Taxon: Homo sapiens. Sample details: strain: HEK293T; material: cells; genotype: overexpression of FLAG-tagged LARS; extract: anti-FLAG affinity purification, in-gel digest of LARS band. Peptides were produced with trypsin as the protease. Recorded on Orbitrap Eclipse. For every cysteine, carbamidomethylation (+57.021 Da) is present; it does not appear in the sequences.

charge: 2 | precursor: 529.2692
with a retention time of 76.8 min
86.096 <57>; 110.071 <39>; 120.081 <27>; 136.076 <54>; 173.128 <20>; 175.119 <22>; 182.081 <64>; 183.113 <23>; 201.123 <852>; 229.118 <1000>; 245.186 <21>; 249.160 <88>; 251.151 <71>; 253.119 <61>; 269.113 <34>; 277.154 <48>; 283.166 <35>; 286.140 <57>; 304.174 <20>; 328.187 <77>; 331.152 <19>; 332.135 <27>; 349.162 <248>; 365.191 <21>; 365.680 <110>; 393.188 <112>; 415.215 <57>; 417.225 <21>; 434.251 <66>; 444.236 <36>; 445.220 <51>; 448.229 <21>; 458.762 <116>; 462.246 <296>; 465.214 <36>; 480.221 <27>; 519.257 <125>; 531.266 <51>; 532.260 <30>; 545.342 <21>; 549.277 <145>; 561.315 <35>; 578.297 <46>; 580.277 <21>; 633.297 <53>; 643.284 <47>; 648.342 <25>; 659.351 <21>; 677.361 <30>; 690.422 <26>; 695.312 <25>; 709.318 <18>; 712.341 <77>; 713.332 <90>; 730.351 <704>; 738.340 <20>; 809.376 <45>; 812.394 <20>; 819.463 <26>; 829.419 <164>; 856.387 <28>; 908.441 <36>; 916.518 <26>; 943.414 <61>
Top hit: DLVPNHLSY 0.99
Modifications: none
Elemental formula: C48H72N12O15
Share of listed intensity explained: 74%
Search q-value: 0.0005
Source protein: Leucine--tRNA ligase, cytoplasmic (LARS1, Q9P2J5)
Position in protein: 676-684
Termini: one end was not made by the enzyme
Residues the ladder does not order: D1-L2, H6-L7
Labelled peaks:
ion	m/z
b2	229.118
a2	201.123
y6	730.351
int. PNHL	462.246
int. PNH	349.162
y7	829.419
int. PNHLS	549.277
y4	519.257
y6^2	365.680
y6-NH3	713.332
b3	328.187
y6-H2O	712.341
int. HL	251.151
y1	182.081
imm(L/I)	86.096
y7^2	415.215
imm(Y)	136.076
y5	633.297
imm(H)	110.071
y2	269.113
int. VPNH	448.229
int. NHL	365.191
y7-NH3	812.394